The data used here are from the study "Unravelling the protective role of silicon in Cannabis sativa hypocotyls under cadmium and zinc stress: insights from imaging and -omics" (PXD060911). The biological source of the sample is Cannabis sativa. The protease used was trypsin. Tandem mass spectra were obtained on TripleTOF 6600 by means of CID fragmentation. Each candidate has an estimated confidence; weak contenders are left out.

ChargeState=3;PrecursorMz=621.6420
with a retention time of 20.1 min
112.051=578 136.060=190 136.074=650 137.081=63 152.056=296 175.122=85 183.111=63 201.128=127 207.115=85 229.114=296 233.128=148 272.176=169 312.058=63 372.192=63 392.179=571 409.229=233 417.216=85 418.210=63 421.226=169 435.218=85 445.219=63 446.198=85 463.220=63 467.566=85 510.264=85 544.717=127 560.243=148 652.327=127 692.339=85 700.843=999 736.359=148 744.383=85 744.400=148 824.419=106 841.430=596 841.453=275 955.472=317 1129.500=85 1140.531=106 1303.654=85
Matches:
1) IDYAPYGQNPPHTHPR: confident, 99%
Modifications: none | Chemical formula: C84H119N25O24 | Calculated monoisotopic mass: 1861.8860 Da | Precursor error: +9.8 ppm | Explained intensity: 65% | Cleavages seen: 12 of 15 | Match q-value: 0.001 | Neutral mass: 1861.904 Da
Identified fragments:
* 136.074 = immonium Y
* 175.122 = y1
* 201.128 = a2
* 229.114 = b2
* 272.176 = y2
* 392.179 = b3
* 409.229 = y3
* 421.226 = y7^2
* 435.218 = a4
* 445.219 = b4-18
* 446.198 = internal-PYGQ
* 463.220 = b4
* 510.264 = y4
* 560.243 = internal-PYGQN
* 652.327 = y11^2
* 692.339 = y12-17^2
* 700.843 = y12^2
* 736.359 = y13^2
* 744.383 = y6
* 824.419 = y7-17
* 841.453 = y7
* 955.472 = y8
* 1140.531 = y10
* 1303.654 = y11